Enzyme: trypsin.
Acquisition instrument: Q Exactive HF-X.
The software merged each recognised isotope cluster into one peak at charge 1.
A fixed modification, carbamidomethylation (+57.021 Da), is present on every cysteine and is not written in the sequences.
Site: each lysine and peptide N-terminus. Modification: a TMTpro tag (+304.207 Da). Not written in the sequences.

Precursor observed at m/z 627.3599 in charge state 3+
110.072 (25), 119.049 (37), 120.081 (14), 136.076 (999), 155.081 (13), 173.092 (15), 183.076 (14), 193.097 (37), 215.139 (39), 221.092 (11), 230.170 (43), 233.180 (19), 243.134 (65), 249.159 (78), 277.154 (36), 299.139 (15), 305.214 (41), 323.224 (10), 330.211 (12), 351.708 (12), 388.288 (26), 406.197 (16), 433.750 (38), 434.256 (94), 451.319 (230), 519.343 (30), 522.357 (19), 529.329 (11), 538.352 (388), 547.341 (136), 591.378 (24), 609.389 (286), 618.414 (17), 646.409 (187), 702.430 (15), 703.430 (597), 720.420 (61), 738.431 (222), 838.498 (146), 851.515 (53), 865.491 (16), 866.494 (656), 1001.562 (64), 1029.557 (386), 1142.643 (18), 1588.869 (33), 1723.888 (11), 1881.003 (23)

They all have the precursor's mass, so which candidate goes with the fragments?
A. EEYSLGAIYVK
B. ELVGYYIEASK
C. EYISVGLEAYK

Answer: B

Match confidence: 0.99
Marked peaks:
imm. Y: 136.076
internal GY-28: 193.097
internal IE-28: 215.139
internal GY: 221.092
internal IE: 243.134
internal YI-28: 249.159
internal YI: 277.154
whole tag: 305.214
internal YIE: 406.197
b1: 434.256
y1: 451.319
a2: 519.343
b2-18: 529.329
y2: 538.352
b2: 547.341
y3-18: 591.378
y3: 609.389
a3: 618.414
b3: 646.409
b4: 703.430
y4-18: 720.420
y4: 738.431
a5: 838.498
y5: 851.515
b5: 866.494
a6: 1001.562
b6: 1029.557
b7: 1142.643